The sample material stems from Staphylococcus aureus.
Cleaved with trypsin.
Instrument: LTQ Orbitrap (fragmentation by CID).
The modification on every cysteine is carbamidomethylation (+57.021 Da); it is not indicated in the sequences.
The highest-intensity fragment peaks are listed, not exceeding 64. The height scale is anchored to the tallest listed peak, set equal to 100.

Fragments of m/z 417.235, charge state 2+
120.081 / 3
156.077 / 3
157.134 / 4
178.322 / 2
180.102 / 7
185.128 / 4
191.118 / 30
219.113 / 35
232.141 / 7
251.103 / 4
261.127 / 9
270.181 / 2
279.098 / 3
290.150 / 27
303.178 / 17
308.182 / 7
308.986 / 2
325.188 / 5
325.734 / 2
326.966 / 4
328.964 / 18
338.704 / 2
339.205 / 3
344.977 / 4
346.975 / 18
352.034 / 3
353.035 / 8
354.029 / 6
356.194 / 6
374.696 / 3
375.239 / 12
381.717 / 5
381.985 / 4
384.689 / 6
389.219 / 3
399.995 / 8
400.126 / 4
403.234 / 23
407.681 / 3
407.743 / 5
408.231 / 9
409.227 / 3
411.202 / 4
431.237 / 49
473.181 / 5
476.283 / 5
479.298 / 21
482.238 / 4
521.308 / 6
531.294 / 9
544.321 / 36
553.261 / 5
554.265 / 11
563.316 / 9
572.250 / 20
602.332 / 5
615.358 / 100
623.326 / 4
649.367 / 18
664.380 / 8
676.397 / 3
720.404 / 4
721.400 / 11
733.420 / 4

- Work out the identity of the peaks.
  y2 +GR: 232.141
y3 +A: 303.178
y4 +Q: 431.237
y5 +I: 544.321
y6 +A: 615.358
y6²⁺: 308.182
y7²⁺ +F: 381.717
b2 +AF: 219.113
b3 +A: 290.150
b4 +I: 403.234
b5 +Q: 531.294
b6 +A: 602.332
a2: 191.118
a4: 375.239
p-H2O²⁺: 408.231
internal-AI-CO: 157.134
internal-AI: 185.128
imm(F): 120.081

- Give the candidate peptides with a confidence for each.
  AFAIQAGR - 0.99

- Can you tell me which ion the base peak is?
  At m/z 615.358 the ion is y6, which denotes the last 6 residues (AIQAGR), charge 1+.

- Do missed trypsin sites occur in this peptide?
  No missed sites.

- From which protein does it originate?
  Ribonuclease Y (rny, P67277), residues 460 to 467.

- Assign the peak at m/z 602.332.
  The peak at m/z 602.332 belongs to b6, i.e. the first 6 residues (AFAIQA), charge 1+.